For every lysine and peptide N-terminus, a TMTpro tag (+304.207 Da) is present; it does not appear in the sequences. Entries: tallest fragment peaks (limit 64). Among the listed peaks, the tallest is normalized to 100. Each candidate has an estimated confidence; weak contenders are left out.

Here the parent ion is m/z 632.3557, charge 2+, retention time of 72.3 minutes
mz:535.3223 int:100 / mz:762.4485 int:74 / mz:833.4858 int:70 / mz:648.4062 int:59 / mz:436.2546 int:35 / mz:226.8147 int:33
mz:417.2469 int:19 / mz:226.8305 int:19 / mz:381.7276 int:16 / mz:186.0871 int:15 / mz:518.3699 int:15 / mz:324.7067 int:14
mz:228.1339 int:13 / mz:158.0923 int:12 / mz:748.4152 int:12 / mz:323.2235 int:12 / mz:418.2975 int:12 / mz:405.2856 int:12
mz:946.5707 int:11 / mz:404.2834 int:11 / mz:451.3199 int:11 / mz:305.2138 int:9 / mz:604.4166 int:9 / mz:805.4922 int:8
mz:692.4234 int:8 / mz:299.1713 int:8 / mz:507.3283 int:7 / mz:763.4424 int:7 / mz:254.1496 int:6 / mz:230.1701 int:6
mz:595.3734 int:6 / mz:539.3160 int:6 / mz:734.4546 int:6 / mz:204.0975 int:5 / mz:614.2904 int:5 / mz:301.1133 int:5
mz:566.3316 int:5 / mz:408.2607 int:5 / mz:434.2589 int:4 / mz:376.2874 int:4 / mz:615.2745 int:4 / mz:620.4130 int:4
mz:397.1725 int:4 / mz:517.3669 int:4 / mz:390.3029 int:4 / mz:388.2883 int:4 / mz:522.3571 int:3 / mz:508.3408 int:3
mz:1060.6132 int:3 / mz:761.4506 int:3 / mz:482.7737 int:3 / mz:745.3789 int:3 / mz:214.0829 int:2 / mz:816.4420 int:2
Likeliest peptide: MVINALNAN
P(correct): 99%
PTMs: only the fixed ones
Theoretical neutral mass: 1262.6977 Da
Error: -0.7 ppm
Bonds covered: 7 of 8
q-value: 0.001
Observed mass: 1262.697 Da
Termini: one end was not made by the enzyme
Matched peaks: {"y2-H2O": 186.09, "y2": 204.10, "int. IN": 228.13, "int. INA": 299.17, "y3-NH3": 301.11, "intact tag": 305.21, "a1": 408.26, "b1": 436.25, "a2": 507.33, "b2": 535.32, "a3": 620.41, "b3": 648.41, "a4": 734.45, "b4": 762.45, "a5": 805.49, "b5": 833.49, "b6": 946.57, "b7": 1060.61}

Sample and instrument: The protease here was trypsin. Measured on Orbitrap Fusion Lumos.